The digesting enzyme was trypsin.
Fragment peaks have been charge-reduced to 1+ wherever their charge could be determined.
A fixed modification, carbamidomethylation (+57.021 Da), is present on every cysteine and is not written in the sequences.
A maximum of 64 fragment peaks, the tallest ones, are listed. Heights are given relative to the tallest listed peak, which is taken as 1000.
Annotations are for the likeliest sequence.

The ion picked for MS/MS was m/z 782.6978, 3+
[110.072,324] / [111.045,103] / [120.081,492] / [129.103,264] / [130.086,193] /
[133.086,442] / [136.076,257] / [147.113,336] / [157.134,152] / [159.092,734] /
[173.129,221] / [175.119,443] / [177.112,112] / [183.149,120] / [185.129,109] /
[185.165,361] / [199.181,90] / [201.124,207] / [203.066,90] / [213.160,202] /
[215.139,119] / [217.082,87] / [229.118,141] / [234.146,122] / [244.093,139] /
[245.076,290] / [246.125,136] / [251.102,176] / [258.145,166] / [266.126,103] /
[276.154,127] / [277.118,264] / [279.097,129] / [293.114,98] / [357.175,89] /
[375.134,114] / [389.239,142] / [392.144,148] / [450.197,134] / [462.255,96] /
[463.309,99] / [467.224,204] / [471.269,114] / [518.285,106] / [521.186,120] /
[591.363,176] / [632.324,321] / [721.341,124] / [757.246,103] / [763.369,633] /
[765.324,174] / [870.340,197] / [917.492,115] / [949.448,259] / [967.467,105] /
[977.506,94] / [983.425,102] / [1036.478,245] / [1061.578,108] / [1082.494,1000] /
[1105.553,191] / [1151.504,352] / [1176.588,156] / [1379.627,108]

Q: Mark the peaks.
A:
| m/z | ion |
|---|---|
| 147.113 | y1 +K |
| 276.154 | y2 +E |
| 389.239 | y3 +L |
| 518.285 | y4 +E |
| 632.324 | y5 +N |
| 763.369 | y6 +M |
| 949.448 | y7 +W |
| 1036.478 | y8 +S |
| 1151.504 | y9 +D |
| 1379.627 | y11 +DI |
| 213.160 | b2 +VL |
| 463.309 | b4 +LH |
| 591.363 | b5 +Q |
| 967.467 | b8 +TCD |
| 1082.494 | b9 +D |
| 129.103 | y1-H2O |
| 130.086 | y1-NH3 |
| 258.145 | y2-H2O |
| 185.165 | a2 |
| 201.124 | DI-CO internal |
| 203.066 | DS internal |
| 229.118 | DI internal |
| 244.093 | NE internal |
| 266.126 | HQ internal |
| 357.175 | NEL internal |
| 375.134 | MNE internal |
| 110.072 | immonium H |
| 159.092 | immonium W |

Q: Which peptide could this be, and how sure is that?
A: VLLHQTCDDIDSWMNELEK
Certainty: 0.99

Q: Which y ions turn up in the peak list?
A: y1, y2, y3, y4, y5, y6, y7, y8, y9 and y11.

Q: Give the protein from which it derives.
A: Spectrin beta chain, non-erythrocytic 2 (LOC118267743, A0A9R0DMT1, Spodoptera frugiperda), residues 1383 to 1401; it is shared, with other genes numbering 2.

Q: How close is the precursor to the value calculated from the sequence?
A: Since the calculated m/z is 782.6962, the error works out to +2.0 ppm.